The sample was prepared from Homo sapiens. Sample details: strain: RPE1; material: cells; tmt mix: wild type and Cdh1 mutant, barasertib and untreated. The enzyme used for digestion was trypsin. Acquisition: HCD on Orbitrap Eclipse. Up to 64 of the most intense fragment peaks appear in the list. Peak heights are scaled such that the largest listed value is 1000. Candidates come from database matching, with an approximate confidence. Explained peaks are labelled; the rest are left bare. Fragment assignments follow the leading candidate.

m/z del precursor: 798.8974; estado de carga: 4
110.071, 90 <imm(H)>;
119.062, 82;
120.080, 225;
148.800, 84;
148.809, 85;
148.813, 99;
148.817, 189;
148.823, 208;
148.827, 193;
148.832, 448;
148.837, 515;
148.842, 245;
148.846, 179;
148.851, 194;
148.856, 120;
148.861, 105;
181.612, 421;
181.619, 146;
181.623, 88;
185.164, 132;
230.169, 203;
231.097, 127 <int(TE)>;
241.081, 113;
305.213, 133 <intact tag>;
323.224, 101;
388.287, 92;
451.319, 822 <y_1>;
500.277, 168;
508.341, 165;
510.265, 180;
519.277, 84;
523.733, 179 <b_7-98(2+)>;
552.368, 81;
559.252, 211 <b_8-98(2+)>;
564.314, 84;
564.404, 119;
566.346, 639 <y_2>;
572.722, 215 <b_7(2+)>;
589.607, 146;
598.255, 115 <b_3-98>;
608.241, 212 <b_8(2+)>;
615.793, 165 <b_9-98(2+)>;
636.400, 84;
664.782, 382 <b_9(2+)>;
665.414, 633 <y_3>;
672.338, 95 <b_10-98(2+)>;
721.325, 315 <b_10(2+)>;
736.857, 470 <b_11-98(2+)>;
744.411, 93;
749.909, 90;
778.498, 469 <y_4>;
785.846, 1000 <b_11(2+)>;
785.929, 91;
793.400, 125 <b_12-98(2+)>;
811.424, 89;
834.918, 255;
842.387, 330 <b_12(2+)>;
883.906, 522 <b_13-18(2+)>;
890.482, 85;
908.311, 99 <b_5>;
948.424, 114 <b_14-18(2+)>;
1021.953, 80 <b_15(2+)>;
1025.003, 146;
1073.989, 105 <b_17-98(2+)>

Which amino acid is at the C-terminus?
Lysine, K.

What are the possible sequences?
  [TMTpro]-GS[Phospho]S[Phospho]PDVHALLEITEESDAVLVDK[TMTpro] - high

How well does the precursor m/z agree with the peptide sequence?
By calculation the m/z is 798.8957, which means an error of +2.1 ppm.

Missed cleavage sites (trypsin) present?
Missed sites: 0.